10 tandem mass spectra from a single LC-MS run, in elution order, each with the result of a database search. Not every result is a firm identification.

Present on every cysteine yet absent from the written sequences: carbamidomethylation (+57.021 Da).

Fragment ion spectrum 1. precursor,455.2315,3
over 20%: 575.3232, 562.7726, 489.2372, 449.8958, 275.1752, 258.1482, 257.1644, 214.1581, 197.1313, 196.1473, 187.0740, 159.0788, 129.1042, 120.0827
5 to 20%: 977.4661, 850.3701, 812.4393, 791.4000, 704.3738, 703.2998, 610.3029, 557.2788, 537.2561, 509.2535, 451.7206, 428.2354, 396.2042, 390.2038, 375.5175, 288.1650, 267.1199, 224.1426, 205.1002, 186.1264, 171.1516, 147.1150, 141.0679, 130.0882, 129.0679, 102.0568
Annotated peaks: no ion series assigned
Putative IDs: unidentified
Neutral mass: 1362.673 Da

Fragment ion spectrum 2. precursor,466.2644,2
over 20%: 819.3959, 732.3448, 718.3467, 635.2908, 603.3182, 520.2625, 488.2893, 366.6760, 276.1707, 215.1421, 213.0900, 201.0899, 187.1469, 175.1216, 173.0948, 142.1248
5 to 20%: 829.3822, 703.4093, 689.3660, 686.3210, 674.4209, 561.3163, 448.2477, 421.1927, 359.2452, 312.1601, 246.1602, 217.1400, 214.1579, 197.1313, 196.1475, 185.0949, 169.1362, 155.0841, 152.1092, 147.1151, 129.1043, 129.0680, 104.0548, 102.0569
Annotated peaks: 561.3163: y5; 102.0569: a1; 448.2477: y4; 147.1151: y1; 674.4209: y6
Putative IDs:
1. EQIIETAK (65%)
Neutral mass: 930.514 Da

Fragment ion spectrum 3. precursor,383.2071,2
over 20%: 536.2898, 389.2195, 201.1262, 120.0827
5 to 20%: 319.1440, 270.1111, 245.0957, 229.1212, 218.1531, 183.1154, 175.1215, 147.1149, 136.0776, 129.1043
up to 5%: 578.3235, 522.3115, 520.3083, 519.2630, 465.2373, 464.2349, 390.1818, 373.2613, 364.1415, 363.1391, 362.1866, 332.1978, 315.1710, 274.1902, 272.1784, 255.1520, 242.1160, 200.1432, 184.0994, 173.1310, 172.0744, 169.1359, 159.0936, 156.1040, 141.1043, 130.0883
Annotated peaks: no ion series assigned
Putative IDs: none found
Neutral mass: 764.400 Da

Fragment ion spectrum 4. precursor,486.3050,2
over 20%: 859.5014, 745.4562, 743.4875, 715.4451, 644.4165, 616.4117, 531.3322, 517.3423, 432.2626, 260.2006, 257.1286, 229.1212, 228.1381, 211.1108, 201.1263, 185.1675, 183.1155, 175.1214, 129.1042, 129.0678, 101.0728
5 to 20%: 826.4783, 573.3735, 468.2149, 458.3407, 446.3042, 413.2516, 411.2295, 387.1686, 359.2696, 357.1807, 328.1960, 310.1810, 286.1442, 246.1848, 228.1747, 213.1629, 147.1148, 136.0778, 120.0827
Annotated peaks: 531.3322: y5; 644.4165: y6; 201.1263: a2; 432.2626: y4; 743.4875: y7; 229.1212: b2; 185.1675: int. VI-CO; 175.1214: y1; 211.1108: b2-H2O; 213.1629: int. VI; 310.1810: b3-H2O
Putative IDs:
1. EVVIVSAVR (95%)
Matched intensity: 46%
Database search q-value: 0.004
Neutral mass: 970.595 Da
Stretches of unproven order: E1-V2, S6-V8

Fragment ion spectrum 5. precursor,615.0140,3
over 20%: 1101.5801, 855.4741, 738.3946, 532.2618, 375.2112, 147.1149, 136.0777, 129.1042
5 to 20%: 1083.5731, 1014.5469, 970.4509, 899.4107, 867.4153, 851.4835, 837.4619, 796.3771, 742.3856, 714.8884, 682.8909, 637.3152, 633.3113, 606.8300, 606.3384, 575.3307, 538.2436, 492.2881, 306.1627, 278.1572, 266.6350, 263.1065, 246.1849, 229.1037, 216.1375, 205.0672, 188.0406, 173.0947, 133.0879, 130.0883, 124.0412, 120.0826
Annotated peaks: no ion series assigned
Putative IDs: unassigned
Neutral mass: 1842.020 Da

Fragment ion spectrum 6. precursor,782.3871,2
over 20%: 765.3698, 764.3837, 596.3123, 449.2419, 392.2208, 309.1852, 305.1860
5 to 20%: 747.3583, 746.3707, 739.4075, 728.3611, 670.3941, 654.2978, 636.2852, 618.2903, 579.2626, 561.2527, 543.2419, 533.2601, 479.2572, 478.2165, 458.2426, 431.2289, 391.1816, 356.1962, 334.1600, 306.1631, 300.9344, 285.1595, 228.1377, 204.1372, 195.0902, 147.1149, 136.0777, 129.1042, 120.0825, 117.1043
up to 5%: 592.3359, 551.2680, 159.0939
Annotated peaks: no ion series assigned
Putative IDs: no confident match
Neutral mass: 1562.760 Da

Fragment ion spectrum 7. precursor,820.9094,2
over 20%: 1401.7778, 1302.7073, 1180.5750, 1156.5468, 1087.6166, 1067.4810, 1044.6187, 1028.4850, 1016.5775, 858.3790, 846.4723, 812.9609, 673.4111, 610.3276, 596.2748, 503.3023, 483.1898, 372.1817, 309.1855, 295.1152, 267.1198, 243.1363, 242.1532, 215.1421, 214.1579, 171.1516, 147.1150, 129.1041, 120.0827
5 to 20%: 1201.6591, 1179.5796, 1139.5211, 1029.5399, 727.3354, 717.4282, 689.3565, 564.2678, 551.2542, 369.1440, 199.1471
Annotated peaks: 372.1817: b3; 1028.4850: y10; 243.1363: b2; 858.3790: y8; 215.1421: a2; 129.1041: y1-H2O; 147.1150: y1; 1156.5468: y11; 1139.5211: y11-NH3; 727.3354: y7; 564.2678: y6
Putative IDs:
1. LEEIQGIMYSSGEGK (99%)
Matched intensity: 30%
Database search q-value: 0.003
Neutral mass: 1639.804 Da
Stretches of unproven order: L1-E2, G6-I7, S10-G14

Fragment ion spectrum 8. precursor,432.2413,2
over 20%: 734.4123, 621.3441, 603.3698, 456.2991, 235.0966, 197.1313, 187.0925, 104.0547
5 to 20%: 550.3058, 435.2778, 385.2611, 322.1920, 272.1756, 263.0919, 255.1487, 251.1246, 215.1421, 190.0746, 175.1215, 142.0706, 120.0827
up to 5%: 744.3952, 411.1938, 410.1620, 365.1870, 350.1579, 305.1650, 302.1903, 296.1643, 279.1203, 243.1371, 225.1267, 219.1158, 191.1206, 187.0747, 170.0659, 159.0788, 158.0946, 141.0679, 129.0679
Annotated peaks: 621.3441: y5; 215.1421: a2; 435.2778: y3; 550.3058: y4; 175.1215: y1; 120.0827: F immonium; 322.1920: y2; 225.1267: b2-H2O; 411.1938: b4-H2O; 305.1650: y2-NH3; 243.1371: b2; 296.1643: b3-H2O; 158.0946: y1-NH3
Putative IDs:
1. EIADLFR (98%)
Matched intensity: 24%
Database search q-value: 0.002
Protein's organism: Carnobacterium divergens
Neutral mass: 862.468 Da
Stretches of unproven order: E1-I2
Probably co-isolated: MMFAIPR (2+, m/z 433.23): 263.0919: b2; 272.1756: y2; 385.2611: y3; 410.1620: b3; 456.2991: y4; 603.3698: y5; 734.4123: y6

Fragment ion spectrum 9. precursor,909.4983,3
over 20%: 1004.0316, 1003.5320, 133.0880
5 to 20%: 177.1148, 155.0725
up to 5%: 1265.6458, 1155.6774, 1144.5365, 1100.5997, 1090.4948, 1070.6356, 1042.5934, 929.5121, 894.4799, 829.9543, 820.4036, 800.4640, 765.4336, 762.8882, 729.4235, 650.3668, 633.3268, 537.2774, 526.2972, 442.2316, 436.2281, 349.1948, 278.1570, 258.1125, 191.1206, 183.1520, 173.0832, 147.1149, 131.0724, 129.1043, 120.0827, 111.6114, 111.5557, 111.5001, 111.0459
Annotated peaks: no ion series assigned
Putative IDs: unassigned
Neutral mass: 2725.473 Da

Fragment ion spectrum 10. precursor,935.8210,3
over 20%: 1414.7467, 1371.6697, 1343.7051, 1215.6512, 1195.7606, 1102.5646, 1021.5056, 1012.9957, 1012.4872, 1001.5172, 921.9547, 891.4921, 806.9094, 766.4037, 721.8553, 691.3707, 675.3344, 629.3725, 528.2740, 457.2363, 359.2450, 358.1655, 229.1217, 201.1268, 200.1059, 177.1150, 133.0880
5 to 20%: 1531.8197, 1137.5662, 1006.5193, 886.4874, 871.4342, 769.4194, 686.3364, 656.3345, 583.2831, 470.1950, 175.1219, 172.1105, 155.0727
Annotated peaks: no ion series assigned
Putative IDs: no confident match
Neutral mass: 2804.441 Da

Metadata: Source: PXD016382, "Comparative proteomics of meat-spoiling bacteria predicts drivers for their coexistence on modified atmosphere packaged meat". Experimental condition: material: bacterial cells; medium: meat simulation medium; time: exponential growth phase. Digestion protease: trypsin. Precursors were fragmented using HCD; instrument: Q Exactive HF-X.